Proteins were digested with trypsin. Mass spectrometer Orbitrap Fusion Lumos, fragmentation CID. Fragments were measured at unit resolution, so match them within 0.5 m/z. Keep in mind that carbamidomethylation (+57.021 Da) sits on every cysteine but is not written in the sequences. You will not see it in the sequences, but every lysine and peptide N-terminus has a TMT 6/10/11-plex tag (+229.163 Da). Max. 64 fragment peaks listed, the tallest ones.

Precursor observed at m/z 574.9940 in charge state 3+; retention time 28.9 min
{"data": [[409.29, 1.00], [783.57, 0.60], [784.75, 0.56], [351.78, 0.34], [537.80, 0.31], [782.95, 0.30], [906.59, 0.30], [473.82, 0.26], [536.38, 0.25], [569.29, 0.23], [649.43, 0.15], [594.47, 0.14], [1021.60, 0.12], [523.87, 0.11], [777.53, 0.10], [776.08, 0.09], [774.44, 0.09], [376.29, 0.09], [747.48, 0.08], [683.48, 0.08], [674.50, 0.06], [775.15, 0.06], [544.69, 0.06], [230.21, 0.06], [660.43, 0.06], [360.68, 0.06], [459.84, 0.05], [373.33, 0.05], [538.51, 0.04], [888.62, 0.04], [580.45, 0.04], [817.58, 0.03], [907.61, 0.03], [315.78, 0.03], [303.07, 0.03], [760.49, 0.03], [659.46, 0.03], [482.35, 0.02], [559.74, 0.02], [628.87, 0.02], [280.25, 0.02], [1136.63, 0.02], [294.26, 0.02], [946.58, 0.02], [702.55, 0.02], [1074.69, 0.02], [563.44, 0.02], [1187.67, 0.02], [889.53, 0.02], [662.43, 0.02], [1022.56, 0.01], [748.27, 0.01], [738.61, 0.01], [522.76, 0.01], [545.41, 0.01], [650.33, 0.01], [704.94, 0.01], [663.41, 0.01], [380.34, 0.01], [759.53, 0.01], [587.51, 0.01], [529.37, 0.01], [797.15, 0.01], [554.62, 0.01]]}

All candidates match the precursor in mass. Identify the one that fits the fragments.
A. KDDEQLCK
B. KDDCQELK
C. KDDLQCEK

Best fit: A
In terms of matched b and y ions, the counts are 20 for A, 12 for B and 12 for C.

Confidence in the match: confident, 99%
Ions assigned:
y1	376.29
y2	536.38
y3	649.43
y4	777.53
y5	906.59
y6	1021.60
y7	1136.63
b1	587.51
b2	702.55
b2(2+)	351.78
b3	817.58
b3(2+)	409.29
b4	946.58
b4(2+)	473.82
b5	1074.69
b5(2+)	537.80
b6(2+)	594.47
y4-17	760.49
y5-18	888.62
y3 iso1	650.33
y5-18 iso1	889.53
y5 iso1	907.61
y6 iso1	1022.56